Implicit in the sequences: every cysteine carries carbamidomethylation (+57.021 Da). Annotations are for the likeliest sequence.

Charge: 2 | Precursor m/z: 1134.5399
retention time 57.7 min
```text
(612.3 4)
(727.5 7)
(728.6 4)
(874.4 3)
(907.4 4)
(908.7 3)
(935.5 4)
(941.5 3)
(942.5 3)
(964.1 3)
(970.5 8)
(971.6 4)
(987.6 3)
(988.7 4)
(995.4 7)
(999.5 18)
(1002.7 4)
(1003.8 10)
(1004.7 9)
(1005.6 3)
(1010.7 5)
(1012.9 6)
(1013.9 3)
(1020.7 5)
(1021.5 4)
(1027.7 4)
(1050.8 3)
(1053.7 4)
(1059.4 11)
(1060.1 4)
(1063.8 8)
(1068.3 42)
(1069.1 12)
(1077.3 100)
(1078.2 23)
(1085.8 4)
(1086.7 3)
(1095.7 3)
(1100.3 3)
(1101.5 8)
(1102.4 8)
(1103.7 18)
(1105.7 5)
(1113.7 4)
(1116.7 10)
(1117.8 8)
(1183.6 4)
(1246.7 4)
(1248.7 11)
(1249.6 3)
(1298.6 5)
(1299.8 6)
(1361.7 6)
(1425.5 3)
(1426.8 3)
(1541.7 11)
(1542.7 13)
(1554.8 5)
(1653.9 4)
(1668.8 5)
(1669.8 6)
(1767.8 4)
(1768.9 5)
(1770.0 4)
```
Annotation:
mz,ion
970.5,y9
1085.8,y10
1248.7,y11
1361.7,y12
1668.8,y15
999.5,y19^2+
907.4,b10
1020.7,b11
1183.6,b12
1298.6,b13
1426.8,b14
1541.7,b15
1077.3,b21^2+
612.3,y6-H2O
1002.7,b11-H2O
1068.3,b21-H2O^2+
971.6,y9 isotope
1086.7,y10 isotope
1249.6,y11 isotope
1542.7,b15 isotope
Top hit: GVN[Deamidated]TGAVGSYIYDKDPEGTVQP (tentative)
Neutral mass: 2267.065 Da

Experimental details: Sample source (organism): Mus musculus. Digestion enzyme: trypsin. Tandem mass spectra were obtained on LTQ Orbitrap by means of CID fragmentation. Expect fragment mass errors of up to 0.5 m/z.